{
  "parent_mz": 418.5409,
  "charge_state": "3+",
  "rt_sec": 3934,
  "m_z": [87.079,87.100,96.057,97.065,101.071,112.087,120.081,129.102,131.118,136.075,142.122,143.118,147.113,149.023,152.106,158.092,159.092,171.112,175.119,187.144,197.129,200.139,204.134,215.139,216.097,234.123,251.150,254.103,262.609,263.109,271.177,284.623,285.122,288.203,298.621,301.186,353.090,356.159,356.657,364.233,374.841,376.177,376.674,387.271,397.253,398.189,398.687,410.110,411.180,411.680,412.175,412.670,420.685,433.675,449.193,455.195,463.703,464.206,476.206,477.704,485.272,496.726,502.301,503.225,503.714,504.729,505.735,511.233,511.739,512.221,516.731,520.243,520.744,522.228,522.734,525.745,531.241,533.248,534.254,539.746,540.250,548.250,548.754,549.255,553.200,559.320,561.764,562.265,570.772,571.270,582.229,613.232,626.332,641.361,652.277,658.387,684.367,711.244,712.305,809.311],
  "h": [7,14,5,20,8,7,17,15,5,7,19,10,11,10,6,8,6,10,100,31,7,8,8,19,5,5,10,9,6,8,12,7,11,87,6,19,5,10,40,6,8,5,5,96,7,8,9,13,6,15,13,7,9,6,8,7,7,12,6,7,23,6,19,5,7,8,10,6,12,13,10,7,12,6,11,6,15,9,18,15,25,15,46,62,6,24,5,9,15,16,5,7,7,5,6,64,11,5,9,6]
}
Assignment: not identified
Measured neutral mass: 1252.601 Da

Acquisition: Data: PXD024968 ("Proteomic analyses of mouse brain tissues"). The sample was taken from Mus musculus. The proteins underwent trypsin digestion. Spectra were recorded on Q Exactive HF using HCD fragmentation.